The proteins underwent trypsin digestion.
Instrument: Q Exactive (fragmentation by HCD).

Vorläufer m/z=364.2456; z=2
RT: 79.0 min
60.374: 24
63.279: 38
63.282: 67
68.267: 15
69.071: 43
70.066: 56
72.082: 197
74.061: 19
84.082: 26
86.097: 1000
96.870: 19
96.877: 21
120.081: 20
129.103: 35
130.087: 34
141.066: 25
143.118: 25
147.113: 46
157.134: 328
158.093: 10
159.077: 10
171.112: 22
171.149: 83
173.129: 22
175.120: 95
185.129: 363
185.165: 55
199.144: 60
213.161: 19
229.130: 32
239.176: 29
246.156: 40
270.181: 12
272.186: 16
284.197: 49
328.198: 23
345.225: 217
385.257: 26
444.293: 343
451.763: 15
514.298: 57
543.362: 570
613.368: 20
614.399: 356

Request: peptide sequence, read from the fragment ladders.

The precursor's neutral mass is 726.477 Da, given m/z 364.2456 and charge 2+.

y-ion series, C-terminus onward, starting at 19.018 (water plus a proton):
y1 175.120: +156.102 = R
y2 246.156: +71.036 = A
y3 345.225: +99.069 = V
y4 444.293: +99.068 = V
y5 543.362: +99.069 = V
y6 614.399: +71.037 = A
MH+ exceeds the last y ion by 113.08, corresponding to L/I

The b series goes from the N-terminus, and its starting value is a proton (1.007):
b2 185.129: +184.122 = possibly A + L/I (order not shown)
b3 284.197: +99.068 = V

IAVVVAR matches; calculated mass 726.475 Da. The masses do not tell L from I, so that choice is not read from the ladders.

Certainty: secure
Fragment assignments: 175.120 y1, 246.156 y2, 345.225 y3, 444.293 y4, 543.362 y5, 272.186 y5^2, 614.399 y6, 185.129 b2, 284.197 b3, 158.093 y1-NH3, 229.130 y2-NH3, 328.198 y3-NH3, 157.134 a2, 143.118 internal AV-CO, 171.112 internal AV, 171.149 internal VV-CO, 199.144 internal VV, 270.181 internal AVV, 72.082 V immonium, 86.097 L/I immonium